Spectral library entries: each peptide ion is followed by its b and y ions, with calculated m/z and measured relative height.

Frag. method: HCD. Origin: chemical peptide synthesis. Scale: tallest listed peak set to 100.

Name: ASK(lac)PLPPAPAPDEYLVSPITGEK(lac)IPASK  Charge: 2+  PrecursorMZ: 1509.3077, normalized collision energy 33
147.113 6 y1
234.145 17 y2
359.193 20 b3
402.235 100 y4
456.245 7 b4
515.319 6 y5
569.329 11 b5
834.472 10 b8
901.499 9 y8
1002.547 10 y9
1002.562 10 b10
1212.683 12 y11
1225.147 52 y23++
1299.715 19 y12
1718.900 8 b16

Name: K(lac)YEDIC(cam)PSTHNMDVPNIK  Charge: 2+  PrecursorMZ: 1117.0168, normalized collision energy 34
147.113 7 y1
260.197 15 y2
364.187 35 b2
374.240 10 y3
471.293 100 y4
493.229 34 b3
570.361 28 y5
608.256 54 b4
721.340 10 b5
816.428 9 y7
930.471 6 y8
1067.530 7 y9
1352.663 34 y12

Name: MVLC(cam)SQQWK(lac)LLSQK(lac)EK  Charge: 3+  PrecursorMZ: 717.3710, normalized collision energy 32
147.113 52 y1
231.116 44 b2
276.155 18 y2
459.269 24 y7++
476.271 51 y3
604.330 23 y4
652.366 16 y9++
673.833 2 b10++
691.362 100 y5
773.891 4 b12++
804.446 84 y6
837.921 6 b13++
903.956 12 y13++
917.530 88 y7
1010.033 5 y15++
1117.646 29 y8
1303.726 11 y9
1431.784 4 y10
1559.843 2 y11
1646.875 2 y12

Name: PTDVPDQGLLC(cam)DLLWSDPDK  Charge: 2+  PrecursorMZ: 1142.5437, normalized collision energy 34
147.113 6 y1
199.108 12 b2
262.140 5 y2
314.135 100 b3
359.193 45 y3
413.203 21 b4
474.219 5 y4
510.256 2 b5
561.251 14 y5
625.283 3 b6
747.331 26 y6
860.415 10 y7
936.446 3 y16++
973.499 8 y8
1088.526 4 y9
1248.557 11 y10
1361.641 10 y11
1474.725 4 y12
1531.746 9 y13
1659.805 2 y14
1774.832 2 y15
1871.884 13 y16

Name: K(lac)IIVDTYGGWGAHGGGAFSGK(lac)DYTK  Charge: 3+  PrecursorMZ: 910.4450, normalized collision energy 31
147.113 12 y1
248.160 19 y2
314.207 100 b2
321.197 1 b5++
392.198 5 y6++
411.224 32 y3
427.292 59 b3
526.251 11 y4
526.360 4 b4
544.767 1 y9++
641.387 4 b5
698.828 9 y13++
726.367 7 y5
734.347 2 y14++
735.872 1 b13++
742.435 2 b6
762.857 1 y15++
783.388 10 y6
855.897 5 y16++
870.420 15 y7
884.408 6 y17++
912.919 19 y18++
994.450 9 y19++
1002.484 1 b20++
1017.489 9 y8
1019.541 1 b9
1044.974 17 y20++
1088.526 5 y9
1102.488 34 y21++
1145.547 5 y10
1152.022 36 y22++
1202.569 7 y11
1205.620 1 b10
1208.564 43 y23++
1241.587 1 b23++
1259.590 25 y12
1265.106 3 y24++
1396.649 13 y13
1467.686 2 y14
1524.708 10 y15
1710.787 1 y16
1767.808 1 y17
1824.830 2 y18

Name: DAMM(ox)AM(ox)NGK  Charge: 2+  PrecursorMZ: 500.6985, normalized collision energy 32
147.113 16 y1
187.071 42 b2
204.134 14 y2
318.112 47 b3
318.177 32 y3
342.146 18 y6++
407.666 25 y7++
465.147 14 b4
465.213 15 y4
536.184 5 b5
536.250 76 y5
683.285 100 y6
814.326 16 y7
854.284 1 b8
885.363 1 y8

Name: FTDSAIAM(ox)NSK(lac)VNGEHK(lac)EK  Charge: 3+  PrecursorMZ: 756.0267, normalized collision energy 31
147.113 68 y1
249.123 71 b2
276.155 37 y2
307.169 29 y4++
364.150 77 b3
400.201 7 y6++
451.182 38 b4
476.271 23 y3
506.757 26 y8++
522.219 20 b5
635.304 29 b6
650.331 3 y10++
677.321 29 b12++
706.341 31 b7
707.352 60 y11++
780.870 45 y12++
799.394 41 y6
816.388 68 y13++
853.376 9 b8
872.930 25 y14++
908.449 68 y15++
913.437 100 y7
951.965 13 y16++
1009.478 12 y17++
1012.506 36 y8
1054.451 4 b10
1060.002 3 y18++
1060.484 21 b18++
1212.622 63 y9
1299.654 61 y10
1631.769 18 y13
1744.853 7 y14

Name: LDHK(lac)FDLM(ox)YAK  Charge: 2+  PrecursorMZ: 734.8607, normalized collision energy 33
147.113 67 y1
218.150 62 y2
229.118 8 b2
366.177 100 b3
381.213 55 y3
414.698 6 b6++
471.240 10 b7++
528.249 16 y4
544.758 19 b8++
566.293 57 b4
620.805 77 y9++
641.333 29 y5
678.319 22 y10++
713.362 36 b5
756.360 23 y6
828.389 61 b6
903.428 75 y7
941.473 58 b7
1088.508 49 b8
1103.544 56 y8
1240.603 7 y9
1251.571 10 b9
1322.609 5 b10

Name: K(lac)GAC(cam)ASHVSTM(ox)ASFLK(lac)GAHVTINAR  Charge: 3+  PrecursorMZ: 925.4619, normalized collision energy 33
175.119 31 y1
258.145 19 b2
329.182 31 b3
360.199 12 y3
405.733 26 y7++
469.762 10 y9++
473.283 11 y4
569.820 14 y10++
574.331 39 y5
626.362 15 y11++
673.399 39 y6
810.458 31 y7
881.495 14 y8
938.517 100 y9
946.488 9 y17++
1064.552 18 y19++
1138.633 35 y10
1251.717 19 y11

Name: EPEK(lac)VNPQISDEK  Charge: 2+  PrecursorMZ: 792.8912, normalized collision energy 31
147.113 36 y1
227.103 32 b2
276.155 46 y2
356.145 13 b3
391.182 9 y3
408.709 2 y7++
478.214 68 y4
556.261 15 b4
591.298 25 y5
615.322 2 y10++
655.317 16 b11++
655.330 16 b5
679.844 12 y11++
719.357 15 y6
728.370 43 y12++
769.373 2 b6
816.410 96 y7
866.425 1 b7
930.453 100 y8
1029.521 52 y9
1107.568 5 b9
1229.637 3 y10
1309.627 2 b11
1358.680 7 y11
1438.670 6 b12

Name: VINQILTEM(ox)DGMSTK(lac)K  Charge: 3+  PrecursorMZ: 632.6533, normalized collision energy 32
147.113 94 y1
213.160 34 b2
327.203 8 b3
347.229 28 y2
362.189 12 y6++
448.277 30 y3
455.261 21 b4
493.220 4 y8++
535.309 56 y4
568.345 17 b5
608.265 5 y10++
664.807 8 y11++
666.349 100 y5
681.429 7 b6
721.349 15 y12++
723.371 36 y6
782.477 13 b7
838.398 42 y7
911.520 4 b8
985.433 20 y8
1114.475 17 y9
1230.604 2 b11
1328.607 9 y11